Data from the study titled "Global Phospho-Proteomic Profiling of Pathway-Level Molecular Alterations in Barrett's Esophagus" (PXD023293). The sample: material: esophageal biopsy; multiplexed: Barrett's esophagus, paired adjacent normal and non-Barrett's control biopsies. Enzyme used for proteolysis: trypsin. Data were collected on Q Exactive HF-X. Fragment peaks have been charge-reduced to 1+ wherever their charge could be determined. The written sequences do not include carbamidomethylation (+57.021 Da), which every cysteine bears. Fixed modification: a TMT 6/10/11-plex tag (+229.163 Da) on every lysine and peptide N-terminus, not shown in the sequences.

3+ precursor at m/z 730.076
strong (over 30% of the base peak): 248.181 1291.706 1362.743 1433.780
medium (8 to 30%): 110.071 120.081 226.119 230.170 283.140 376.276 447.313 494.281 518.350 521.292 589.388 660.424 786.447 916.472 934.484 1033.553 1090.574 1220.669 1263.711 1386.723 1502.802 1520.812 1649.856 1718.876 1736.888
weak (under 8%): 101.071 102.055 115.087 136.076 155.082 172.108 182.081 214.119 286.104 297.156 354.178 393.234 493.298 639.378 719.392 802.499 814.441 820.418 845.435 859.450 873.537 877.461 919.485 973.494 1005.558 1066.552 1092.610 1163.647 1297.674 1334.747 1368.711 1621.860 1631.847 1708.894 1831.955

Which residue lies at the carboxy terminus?
K, lysine.

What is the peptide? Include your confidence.
AGYPTGTGVGPQAAAAAAAK
Est. probability: 0.99

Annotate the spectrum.
101.071 -> immonium Q, 136.076 -> immonium Y, 214.119 -> internal GVG, 230.170 -> tag ion, 283.140 -> internal GPQ, 297.156 -> internal PQA, 354.178 -> internal GPQA, 376.276 -> y1, 447.313 -> y2, 493.298 -> a3, 518.350 -> y3, 521.292 -> b3, 589.388 -> y4, 660.424 -> y5, 719.392 -> b5, 802.499 -> y7, 859.450 -> b7-H2O, 873.537 -> y8, 877.461 -> b7, 916.472 -> b8-H2O, 934.484 -> b8, 1005.558 -> a9, 1033.553 -> b9, 1090.574 -> b10, 1297.674 -> b12-H2O, 1368.711 -> b13-H2O, 1386.723 -> b13

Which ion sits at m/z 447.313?
m/z 447.313 is identified as y2, representing the last 2 residues (AK), charge 1+.

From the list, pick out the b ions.
b3, b5, b7, b8, b9, b10 and b13.